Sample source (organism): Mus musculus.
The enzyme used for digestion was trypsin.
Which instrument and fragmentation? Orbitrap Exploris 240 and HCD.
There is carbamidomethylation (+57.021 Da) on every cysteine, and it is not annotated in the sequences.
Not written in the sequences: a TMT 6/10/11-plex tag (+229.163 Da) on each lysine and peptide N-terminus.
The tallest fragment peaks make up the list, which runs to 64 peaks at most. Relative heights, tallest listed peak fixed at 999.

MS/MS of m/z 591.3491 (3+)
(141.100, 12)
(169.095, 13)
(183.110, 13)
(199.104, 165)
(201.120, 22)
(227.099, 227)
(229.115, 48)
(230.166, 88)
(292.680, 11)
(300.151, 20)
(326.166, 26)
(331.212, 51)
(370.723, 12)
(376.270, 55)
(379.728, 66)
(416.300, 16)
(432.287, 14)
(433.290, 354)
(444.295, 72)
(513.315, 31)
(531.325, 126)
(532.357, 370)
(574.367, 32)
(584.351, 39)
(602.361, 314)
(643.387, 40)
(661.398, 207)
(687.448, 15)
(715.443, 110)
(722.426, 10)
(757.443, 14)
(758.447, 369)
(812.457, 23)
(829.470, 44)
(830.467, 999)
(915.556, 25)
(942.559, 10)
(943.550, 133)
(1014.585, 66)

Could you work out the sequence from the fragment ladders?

Precursor record: m/z 591.3491 | charge 3+ | neutral mass 1771.025 Da.

y series read C-terminus first; origin at water plus a proton (19.018):
y1 376.270: +357.252 = K(+229.16)
y2 433.290: +57.020 = G
y3 532.357: +99.067 = V
y4 661.398: +129.041 = E
y5 758.447: +97.049 = P
y7 942.559: +184.112 = maybe A + L/I; order not shown
Gap from the last y ion to MH+: 829.47 = residues not identified by this step

b ions, from the N-terminus, starting at a proton (1.007):
b1 331.212: +330.205 = T with the terminal +229.16
b2 444.295: +113.083 = L/I
b3 531.325: +87.030 = S
b4 602.361: +71.036 = A
b5 715.443: +113.082 = L/I
b6 830.467: +115.024 = D
b7 943.550: +113.083 = L/I
b8 1014.585: +71.035 = A

The sequence assigned to this spectrum is TISALDLAPEVGK, and its computed mass is 1771.050 Da. Caveat: nothing in these steps tells L from I.

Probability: 0.99
Annotation:
- int. AP-CO, 141.10
- int. AP, 169.10
- int. IS-H2O, 183.11
- int. PE-CO, 199.10
- int. IS, 201.12
- int. PE, 227.10
- int. LD, 229.12
- tag ion, 230.17
- int. ALD, 300.15
- int. PEV, 326.17
- b1, 331.21
- y5-H2O++, 370.72
- y1, 376.27
- y5++, 379.73
- a2, 416.30
- y2, 433.29
- b2, 444.30
- b3-H2O, 513.32
- b3, 531.33
- y3, 532.36
- a4, 574.37
- b4-H2O, 584.35
- b4, 602.36
- y4-H2O, 643.39
- y4, 661.40
- a5, 687.45
- b5, 715.44
- y5, 758.45
- b6-H2O, 812.46
- b6, 830.47
- a7, 915.56
- y7, 942.56
- b7, 943.55
- b8, 1014.59